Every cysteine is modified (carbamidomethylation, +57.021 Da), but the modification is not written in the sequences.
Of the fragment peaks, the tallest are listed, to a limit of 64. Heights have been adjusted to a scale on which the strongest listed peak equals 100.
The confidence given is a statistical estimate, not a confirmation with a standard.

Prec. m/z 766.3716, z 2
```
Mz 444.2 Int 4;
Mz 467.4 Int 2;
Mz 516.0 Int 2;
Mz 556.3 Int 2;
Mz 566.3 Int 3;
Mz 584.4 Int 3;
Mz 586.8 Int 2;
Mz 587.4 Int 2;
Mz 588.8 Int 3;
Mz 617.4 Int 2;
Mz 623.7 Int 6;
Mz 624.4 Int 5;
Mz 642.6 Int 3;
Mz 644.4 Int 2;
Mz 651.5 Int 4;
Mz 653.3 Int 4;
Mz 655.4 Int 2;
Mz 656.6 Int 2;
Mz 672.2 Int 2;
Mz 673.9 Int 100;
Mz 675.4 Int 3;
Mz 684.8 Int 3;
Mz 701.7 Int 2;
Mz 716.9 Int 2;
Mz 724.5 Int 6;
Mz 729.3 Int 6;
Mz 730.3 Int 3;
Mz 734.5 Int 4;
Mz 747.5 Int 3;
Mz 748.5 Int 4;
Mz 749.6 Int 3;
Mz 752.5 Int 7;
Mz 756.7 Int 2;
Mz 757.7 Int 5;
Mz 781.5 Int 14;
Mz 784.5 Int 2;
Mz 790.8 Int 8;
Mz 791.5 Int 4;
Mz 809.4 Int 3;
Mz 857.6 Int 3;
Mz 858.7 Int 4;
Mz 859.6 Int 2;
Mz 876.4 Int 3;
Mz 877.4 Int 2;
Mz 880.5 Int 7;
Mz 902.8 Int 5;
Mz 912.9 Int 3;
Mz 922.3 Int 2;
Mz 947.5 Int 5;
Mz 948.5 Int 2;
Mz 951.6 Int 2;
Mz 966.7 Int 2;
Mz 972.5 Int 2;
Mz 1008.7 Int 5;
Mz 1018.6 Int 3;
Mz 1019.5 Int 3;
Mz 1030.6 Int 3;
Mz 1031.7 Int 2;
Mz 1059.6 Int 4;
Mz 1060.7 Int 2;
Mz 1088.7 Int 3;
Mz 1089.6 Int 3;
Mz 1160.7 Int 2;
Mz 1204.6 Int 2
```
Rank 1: VMELSDKGPMPAEK
Certainty: 90%
Explained intensity: 9%
Bonds covered: 4 of 13
What each peak is:
729.3,y7
1059.6,y10
444.2,y4
675.4,b6
857.6,y8
1088.7,b10
730.3,y7 13C
1060.7,y10 13C

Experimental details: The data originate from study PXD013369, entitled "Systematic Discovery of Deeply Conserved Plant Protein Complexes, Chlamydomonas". The biological material was derived from Chlamydomonas reinhardtii. Sample details: run type: fraction series; strain: UTEX 2337 (cell wall-less); material: whole cells; extract: nuclear extract (CelLytic PN kit); method: size exclusion fractionation (BioSep-SEC-s4000), Orbitrap Fusion; fraction: 34. Digest: trypsin. Fragments were measured at unit resolution, so match them within 0.5 m/z.